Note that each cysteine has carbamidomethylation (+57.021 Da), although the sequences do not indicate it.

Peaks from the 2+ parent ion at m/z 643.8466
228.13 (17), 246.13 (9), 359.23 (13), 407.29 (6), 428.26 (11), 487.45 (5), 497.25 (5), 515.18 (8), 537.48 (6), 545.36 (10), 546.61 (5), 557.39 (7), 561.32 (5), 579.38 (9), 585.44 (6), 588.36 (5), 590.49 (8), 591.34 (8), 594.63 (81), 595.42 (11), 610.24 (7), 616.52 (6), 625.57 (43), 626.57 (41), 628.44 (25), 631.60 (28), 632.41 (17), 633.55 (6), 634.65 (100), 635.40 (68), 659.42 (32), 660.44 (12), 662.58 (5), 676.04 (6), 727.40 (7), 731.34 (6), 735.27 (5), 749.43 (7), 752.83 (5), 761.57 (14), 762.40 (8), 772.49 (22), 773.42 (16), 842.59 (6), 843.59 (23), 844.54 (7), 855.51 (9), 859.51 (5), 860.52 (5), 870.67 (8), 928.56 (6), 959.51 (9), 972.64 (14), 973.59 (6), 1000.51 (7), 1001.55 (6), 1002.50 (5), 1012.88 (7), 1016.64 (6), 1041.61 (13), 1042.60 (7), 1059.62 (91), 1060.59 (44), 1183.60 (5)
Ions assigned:
634.65  precursor-H2O++
1059.62  y9
594.63  y10++
1060.59  y9 13C
659.42  y5
628.44  b6
843.59  y7
772.49  y6
228.13  b2
972.64  y8
1041.61  b9
359.23  y3
660.44  y5 13C
545.36  y4
246.13  y2
515.18  b5
610.24  b6-H2O
844.54  y7 13C
928.56  b8
973.59  y8 13C
497.25  b5-H2O
Best match: VQSEAINWIAR [firm]
PTMs: none; Chemical formula: C57H91N17O17; Calculated monoisotopic mass: 1285.6779 Da; Precursor mass error: +0.6 ppm; Intensity explained: 54%; Backbone bonds with an ion: 9 of 10; Source protein: TOG domain-containing protein (CHLRE_03g149800v5, A0A2K3DVM6); Residues: 742-752; Species: Chlamydomonas reinhardtii; Precursor neutral mass: 1285.679 Da

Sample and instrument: Species of origin: Chlamydomonas reinhardtii. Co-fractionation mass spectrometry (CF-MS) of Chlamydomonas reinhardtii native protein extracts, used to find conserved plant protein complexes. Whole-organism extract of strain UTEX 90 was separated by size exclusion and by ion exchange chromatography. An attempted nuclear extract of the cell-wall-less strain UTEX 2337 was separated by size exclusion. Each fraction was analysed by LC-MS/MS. The digesting enzyme was trypsin. Fragment masses are of low resolution, good to about 0.5 m/z.